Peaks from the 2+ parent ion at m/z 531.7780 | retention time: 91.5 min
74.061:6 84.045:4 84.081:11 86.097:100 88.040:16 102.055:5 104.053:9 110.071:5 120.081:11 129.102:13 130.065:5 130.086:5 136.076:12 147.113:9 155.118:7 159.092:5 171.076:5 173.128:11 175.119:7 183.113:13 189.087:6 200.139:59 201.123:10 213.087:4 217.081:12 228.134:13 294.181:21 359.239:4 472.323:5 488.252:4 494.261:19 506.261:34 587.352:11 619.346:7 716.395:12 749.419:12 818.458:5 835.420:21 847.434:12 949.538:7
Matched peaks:
84.045  immonium E-H2O
84.081  immonium K-NH3
86.097  immonium L/I
88.040  immonium D
102.055  immonium E
120.081  immonium F
129.102  y1-H2O
130.086  y1-NH3
147.113  y1
173.128  internal LS-CO
183.113  internal LS-H2O
189.087  internal SE-CO
200.139  a2
201.123  internal LS
213.087  internal PD
217.081  internal SE
228.134  b2
294.181  y2
488.252  y4-H2O
506.261  y4
619.346  y5
835.420  y7
Proposed peptide: NLSEIPDFK
Assignment confidence: very high
PTMs: none | Formula: C48H75N11O16 | Precursor error: +2.0 ppm | Backbone bonds with an ion: 5 of 8 | Order taken from the database: N1-L2, S3-E4, P6-D7

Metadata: The biological source of the sample is Arabidopsis thaliana. Seedlings grown 8 days in liquid medium, labelled 6 h with 100 µM biotin (optionally 1 h cycloheximide pre-treatment); streptavidin purification of biotinylated proteins, on-bead trypsin digestion; EASY-nLC 1000 with Q Exactive Plus. Sample conditions: material: seedlings; time: 8 days growth, 6 h biotin labelling; medium: liquid medium; extract: streptavidin-purified biotinylated proteins, on-bead trypsin digest. The peptides come from proteins digested with trypsin. Instrument | Q Exactive Plus.